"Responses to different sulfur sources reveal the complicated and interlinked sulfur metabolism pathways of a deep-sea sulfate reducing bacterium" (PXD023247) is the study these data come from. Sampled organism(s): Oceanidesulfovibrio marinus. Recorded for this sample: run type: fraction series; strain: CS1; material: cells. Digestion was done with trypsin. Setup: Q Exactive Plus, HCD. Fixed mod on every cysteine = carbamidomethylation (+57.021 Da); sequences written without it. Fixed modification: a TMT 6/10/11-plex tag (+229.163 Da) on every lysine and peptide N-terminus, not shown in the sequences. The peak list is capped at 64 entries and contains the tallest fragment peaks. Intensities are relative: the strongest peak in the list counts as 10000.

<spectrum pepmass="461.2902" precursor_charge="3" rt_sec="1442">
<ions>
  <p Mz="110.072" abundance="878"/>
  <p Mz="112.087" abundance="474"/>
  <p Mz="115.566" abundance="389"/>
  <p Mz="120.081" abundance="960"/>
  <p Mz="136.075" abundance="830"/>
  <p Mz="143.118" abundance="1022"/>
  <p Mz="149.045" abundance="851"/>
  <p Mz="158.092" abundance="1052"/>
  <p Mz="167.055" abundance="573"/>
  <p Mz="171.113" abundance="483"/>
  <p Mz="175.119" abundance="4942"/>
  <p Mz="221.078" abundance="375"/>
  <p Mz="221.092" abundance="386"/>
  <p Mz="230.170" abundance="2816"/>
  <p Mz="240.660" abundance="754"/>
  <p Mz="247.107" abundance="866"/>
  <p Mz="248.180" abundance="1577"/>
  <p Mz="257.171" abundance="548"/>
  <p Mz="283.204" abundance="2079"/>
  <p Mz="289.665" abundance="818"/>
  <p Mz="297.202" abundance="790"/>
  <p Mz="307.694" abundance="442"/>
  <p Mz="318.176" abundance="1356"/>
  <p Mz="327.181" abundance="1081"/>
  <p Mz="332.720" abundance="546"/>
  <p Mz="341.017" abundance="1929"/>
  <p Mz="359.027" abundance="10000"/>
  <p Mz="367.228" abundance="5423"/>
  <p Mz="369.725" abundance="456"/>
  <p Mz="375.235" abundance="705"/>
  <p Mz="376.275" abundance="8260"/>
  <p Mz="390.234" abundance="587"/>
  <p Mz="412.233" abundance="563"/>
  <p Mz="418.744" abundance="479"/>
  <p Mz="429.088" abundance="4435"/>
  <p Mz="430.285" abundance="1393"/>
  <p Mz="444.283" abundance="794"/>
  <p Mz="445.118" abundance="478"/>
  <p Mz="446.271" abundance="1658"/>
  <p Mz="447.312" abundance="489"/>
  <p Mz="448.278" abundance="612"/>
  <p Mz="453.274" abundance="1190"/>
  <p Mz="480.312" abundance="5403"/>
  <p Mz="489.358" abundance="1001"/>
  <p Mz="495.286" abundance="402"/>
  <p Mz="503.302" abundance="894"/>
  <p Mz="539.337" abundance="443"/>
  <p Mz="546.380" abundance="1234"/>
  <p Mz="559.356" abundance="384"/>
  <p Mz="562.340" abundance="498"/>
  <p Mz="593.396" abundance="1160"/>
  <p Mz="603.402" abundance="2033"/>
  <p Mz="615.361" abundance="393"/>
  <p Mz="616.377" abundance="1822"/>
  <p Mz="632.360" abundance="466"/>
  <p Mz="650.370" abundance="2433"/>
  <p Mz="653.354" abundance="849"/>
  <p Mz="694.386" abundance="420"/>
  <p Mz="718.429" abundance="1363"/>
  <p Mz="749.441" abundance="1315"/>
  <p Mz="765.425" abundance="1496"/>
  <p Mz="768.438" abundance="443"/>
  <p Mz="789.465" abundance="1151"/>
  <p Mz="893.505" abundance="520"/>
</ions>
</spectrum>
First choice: HIIADGGIK, 0.99
Modifications: only the fixed ones
Chemical formula: C57[13C]8H110N14[15N]2O16
Error: -0.5 ppm
Matched intensity: 37%
Backbone bonds with an ion: 8 of 8
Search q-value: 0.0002
Protein match: Inosine-5'-monophosphate dehydrogenase (guaB, A0A6P1ZEJ9)
Location: 332-340
Taxon: Oceanidesulfovibrio marinus
Observed mass: 1380.849 Da
Order taken from the database: none
Annotated peaks: y1 376.275, y2 489.358, y3 546.380, y4 603.402, y5 718.429, y6 789.465, b1 367.228, b2 480.312, b2²⁺ 240.660, b3 593.396, b3²⁺ 297.202, b4²⁺ 332.720, b5²⁺ 390.234, b6²⁺ 418.744, b7 893.505, Imm-H 110.072, whole tag 230.170